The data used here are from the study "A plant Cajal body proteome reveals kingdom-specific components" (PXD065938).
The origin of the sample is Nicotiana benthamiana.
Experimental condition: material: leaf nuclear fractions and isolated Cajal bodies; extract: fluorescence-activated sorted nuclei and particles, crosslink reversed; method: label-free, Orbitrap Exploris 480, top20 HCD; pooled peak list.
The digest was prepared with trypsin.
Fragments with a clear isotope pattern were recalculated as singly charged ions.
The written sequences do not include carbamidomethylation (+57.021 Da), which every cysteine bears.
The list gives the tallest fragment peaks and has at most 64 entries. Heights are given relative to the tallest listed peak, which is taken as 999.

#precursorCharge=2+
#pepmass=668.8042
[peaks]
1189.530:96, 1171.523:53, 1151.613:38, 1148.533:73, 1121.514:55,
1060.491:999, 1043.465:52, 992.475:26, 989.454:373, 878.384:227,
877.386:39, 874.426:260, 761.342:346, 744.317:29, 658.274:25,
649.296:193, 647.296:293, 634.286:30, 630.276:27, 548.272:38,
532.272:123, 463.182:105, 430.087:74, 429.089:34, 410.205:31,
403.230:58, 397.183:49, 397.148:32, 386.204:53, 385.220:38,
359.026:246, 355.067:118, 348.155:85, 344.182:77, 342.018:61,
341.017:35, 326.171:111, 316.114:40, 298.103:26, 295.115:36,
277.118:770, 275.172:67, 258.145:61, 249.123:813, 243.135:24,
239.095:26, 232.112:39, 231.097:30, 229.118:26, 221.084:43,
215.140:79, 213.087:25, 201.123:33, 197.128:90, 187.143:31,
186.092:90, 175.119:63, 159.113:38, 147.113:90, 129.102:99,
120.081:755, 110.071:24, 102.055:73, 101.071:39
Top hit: FEADLNDEQQK
P(correct): 99%
Runners-up: -
Modifications: none; Formula: C56H85N15O23; Monoisotopic mass: 1335.5943 Da; Precursor mass error: -0.3 ppm; Matched intensity: 72%; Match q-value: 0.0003; Source protein: Histone-lysine N-methyltransferase 2D-like (LOC104239556, A0A1U7XSC3); Residues: 713-723
Labelled peaks: 101.07: Imm-Q, 102.06: Imm-E, 120.08: Imm-F, 129.10: y1-H2O+, 147.11: y1+, 201.12: int. DL-CO, 229.12: int. DL, 249.12: a2+, 258.15: y2-NH3+, 275.17: y2+, 277.12: b2+, 298.10: int. EAD-H2O, 316.11: int. EAD, 348.16: b3+, 385.22: y3-H2O+, 386.20: y3-NH3+, 403.23: y3+, 463.18: b4+, 532.27: y4+, 630.28: y5-NH3+, 647.30: y5+, 744.32: y6-NH3+, 761.34: y6+, 874.43: y7+, 989.45: y8+, 1043.47: y9-NH3+, 1060.49: y9+, 1171.52: y10-H2O+, 1189.53: y10+